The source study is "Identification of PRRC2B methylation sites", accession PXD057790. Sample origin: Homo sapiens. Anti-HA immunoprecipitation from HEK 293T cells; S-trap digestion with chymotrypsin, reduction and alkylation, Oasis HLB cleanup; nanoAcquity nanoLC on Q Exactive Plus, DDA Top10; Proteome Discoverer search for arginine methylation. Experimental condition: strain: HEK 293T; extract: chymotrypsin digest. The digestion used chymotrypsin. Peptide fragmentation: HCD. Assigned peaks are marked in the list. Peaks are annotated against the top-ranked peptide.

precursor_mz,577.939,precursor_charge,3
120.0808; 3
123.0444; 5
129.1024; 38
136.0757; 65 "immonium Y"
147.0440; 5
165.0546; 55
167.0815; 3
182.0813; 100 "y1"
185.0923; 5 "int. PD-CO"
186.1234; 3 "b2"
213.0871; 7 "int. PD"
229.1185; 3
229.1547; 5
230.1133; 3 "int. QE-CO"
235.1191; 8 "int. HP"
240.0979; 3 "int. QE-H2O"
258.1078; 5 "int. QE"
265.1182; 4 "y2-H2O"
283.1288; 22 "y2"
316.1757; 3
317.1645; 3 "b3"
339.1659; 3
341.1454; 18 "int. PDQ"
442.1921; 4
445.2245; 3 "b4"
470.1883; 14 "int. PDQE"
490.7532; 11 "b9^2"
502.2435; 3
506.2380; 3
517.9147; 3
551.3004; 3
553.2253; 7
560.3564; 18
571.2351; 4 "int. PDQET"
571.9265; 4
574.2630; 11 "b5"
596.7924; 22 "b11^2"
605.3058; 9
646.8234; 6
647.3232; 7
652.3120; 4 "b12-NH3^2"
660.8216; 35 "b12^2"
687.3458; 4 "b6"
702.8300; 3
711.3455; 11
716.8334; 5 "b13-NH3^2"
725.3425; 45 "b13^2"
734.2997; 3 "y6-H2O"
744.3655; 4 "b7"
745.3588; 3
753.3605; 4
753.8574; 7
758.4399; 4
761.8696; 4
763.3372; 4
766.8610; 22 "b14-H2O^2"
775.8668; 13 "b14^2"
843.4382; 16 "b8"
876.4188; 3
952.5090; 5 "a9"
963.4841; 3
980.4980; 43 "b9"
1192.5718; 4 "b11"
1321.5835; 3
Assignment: KGMQELGVHPDQETY, probability 0.99
Calculated mass: 1730.7934 Da
Intensity explained: 68%
Bonds covered: 12 of 14
Organism: Homo sapiens
Residues the ladder does not order: K1-G2, P10-D11